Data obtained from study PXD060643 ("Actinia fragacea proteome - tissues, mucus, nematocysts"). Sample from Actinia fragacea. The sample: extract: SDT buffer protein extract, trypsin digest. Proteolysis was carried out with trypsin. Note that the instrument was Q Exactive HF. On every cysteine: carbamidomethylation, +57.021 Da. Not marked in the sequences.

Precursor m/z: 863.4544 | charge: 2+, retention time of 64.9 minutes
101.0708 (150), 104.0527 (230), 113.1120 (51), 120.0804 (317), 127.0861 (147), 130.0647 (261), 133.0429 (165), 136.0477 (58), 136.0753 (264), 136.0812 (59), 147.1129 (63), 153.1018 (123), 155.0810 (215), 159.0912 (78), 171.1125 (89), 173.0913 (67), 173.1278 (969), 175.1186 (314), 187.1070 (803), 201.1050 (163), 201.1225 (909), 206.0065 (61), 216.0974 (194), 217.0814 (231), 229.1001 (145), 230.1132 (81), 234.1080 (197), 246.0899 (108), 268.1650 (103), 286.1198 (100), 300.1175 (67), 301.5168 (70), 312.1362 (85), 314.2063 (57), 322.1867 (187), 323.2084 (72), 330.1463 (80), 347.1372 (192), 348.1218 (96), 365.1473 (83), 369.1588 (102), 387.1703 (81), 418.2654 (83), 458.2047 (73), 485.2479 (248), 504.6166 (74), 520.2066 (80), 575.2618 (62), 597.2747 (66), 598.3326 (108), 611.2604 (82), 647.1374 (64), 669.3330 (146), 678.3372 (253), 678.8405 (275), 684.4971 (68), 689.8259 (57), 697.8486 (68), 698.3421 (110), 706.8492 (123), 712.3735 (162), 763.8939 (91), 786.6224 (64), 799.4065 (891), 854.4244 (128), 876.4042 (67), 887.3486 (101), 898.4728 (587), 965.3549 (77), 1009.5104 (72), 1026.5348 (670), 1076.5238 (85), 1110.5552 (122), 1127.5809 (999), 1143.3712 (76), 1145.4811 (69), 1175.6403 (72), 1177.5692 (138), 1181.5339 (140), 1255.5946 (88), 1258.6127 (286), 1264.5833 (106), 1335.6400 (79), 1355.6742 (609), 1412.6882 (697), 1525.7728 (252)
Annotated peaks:
y9	1127.5809
a2	173.1278
b2	201.1225
y6	799.4065
internal VS	187.1070
y12	1412.6882
y8	1026.5348
y11	1355.6742
y7	898.4728
Imm-F	120.0804
y1	175.1186
y10	1258.6127
y11^2+ iso1	678.8405
Imm-Y	136.0753
y11^2+	678.3372
y13	1525.7728
y3	485.2479
Imm-M	104.0527
internal GP	155.0810
y2	322.1867
internal PM-CO	201.1050
y5	712.3735
Imm-Q	101.0708
internal GP-CO	127.0861
y11-H2O^2+	669.3330
internal PM	229.1001
y12^2+	706.8492
b11-H2O	1110.5552
y12-NH3^2+	698.3421
y4	598.3326
internal LGP	268.1650
internal GPM	286.1198
internal LG	171.1125
internal PMT-H2O	312.1362
internal TQ	230.1132
internal GPMT	387.1703
internal PMT	330.1463
internal PMTQ	458.2047
y8-NH3	1009.5104
y12-H2O^2+	697.8486
b3	314.2063
ID: TVLGPMTQVSNIYFR
Probability: 99%
Intensity explained: 73%
Cleavages seen: 13 of 14
Neutral mass: 1724.894 Da